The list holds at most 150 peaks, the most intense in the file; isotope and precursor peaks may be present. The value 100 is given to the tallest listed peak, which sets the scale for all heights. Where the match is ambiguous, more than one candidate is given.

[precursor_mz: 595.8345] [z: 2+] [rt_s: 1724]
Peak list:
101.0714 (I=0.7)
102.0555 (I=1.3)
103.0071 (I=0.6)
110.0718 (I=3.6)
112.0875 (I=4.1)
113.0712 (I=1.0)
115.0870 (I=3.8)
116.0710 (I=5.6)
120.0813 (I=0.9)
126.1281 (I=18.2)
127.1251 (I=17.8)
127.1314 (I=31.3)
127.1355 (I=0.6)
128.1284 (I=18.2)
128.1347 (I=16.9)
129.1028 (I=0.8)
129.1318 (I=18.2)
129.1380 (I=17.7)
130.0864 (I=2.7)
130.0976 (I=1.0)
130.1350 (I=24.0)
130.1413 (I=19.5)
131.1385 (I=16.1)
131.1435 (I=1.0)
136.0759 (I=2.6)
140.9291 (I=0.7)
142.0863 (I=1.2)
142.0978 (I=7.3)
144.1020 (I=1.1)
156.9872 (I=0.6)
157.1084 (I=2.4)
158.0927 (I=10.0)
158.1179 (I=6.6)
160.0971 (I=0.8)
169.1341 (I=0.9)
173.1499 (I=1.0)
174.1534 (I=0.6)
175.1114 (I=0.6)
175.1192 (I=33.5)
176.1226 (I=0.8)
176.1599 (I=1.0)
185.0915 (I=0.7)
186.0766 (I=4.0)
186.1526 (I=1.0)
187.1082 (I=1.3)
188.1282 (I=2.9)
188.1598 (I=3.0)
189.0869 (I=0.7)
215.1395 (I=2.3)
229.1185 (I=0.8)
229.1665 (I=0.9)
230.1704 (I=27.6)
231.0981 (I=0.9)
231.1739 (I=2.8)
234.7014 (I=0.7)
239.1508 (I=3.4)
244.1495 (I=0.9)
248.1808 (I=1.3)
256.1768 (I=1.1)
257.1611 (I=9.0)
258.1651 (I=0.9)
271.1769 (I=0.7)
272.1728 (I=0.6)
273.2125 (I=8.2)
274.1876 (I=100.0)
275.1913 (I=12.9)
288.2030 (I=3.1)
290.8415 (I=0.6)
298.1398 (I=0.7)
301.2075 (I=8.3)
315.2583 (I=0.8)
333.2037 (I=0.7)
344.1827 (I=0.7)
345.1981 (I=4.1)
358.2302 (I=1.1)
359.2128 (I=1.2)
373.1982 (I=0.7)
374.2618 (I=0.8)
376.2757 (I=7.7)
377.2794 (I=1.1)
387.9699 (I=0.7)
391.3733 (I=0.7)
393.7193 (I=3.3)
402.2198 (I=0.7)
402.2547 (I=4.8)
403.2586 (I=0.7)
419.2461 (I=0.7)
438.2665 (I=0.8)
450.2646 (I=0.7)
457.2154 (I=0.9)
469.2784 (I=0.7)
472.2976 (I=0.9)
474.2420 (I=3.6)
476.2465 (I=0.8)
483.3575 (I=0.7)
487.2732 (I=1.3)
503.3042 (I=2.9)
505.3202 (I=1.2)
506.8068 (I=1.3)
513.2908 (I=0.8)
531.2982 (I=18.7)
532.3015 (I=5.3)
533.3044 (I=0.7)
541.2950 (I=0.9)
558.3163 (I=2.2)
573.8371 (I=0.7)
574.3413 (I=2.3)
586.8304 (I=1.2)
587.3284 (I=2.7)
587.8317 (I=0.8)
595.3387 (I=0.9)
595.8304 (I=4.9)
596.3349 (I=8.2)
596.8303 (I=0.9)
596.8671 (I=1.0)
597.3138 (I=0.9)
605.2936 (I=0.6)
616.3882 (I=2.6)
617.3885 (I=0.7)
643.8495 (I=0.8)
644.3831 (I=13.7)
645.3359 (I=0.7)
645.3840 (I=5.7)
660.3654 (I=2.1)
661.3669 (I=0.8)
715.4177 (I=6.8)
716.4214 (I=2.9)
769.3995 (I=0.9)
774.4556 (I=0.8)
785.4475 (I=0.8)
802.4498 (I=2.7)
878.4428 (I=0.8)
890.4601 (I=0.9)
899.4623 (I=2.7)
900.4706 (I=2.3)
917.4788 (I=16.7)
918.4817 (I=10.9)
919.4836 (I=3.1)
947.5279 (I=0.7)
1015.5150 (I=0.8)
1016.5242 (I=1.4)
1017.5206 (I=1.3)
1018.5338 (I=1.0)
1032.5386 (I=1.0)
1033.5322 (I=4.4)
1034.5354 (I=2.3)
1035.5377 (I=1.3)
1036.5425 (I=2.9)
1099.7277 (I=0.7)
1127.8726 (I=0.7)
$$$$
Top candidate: [TMT6plex]-ATELASDVR
Conf.: high
Error: +3.3 ppm
Matched intensity: 78%
Bond coverage: 8 of 8
From protein: Nebulin-related-anchoring protein (Nrap, Q80XB4)
Location: 253-261
Organism: Mus musculus
Measured neutral mass: 1189.654 Da
Order not fixed by the main ion series: none
Annotation:
y1: 175.1192
y2: 274.1876
y4: 476.2465
y6: 660.3654
y8: 890.4601
b1: 301.2075
b2: 402.2547
b3: 531.2982
b4: 644.3831
b5: 715.4177
b6: 802.4498
b7: 917.4788
y1-18: 157.1084
y1-17: 158.0927
y2-18: 256.1768
y2-17: 257.1611
b3-18: 513.2908
b7-18: 899.4623
a1: 273.2125
a2: 374.2618
a3: 503.3042
a4: 616.3882
a6: 774.4556
prec-18^2: 586.8304
prec^2: 595.8304
int. TE: 231.0981
int. TEL: 344.1827
imm E: 102.0555
imm R-17: 112.0875
cleaved tag: 230.1704
reporter: 126.1281
reporter: 127.1251
reporter: 127.1314
reporter: 127.1355
reporter: 128.1284
reporter: 128.1347
reporter: 129.1318
reporter: 129.1380
reporter: 130.1350
reporter: 130.1413
reporter: 131.1385
reporter: 131.1435
y1 iso1: 176.1226
cleaved tag iso1: 231.1739
y2-17 iso1: 258.1651
y2 iso1: 275.1913
b2 iso1: 403.2586
b3 iso1: 532.3015
b3 iso2: 533.3044
a4 iso1: 617.3885
b4 iso1: 645.3840
y6 iso1: 661.3669
b5 iso1: 716.4214
b7-18 iso1: 900.4706
b7 iso1: 918.4817
b7 iso2: 919.4836

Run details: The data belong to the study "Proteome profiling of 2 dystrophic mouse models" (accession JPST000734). This sample is of Mus musculus origin. The protease used was trypsin. Tandem mass spectra were obtained on Q Exactive by means of HCD fragmentation.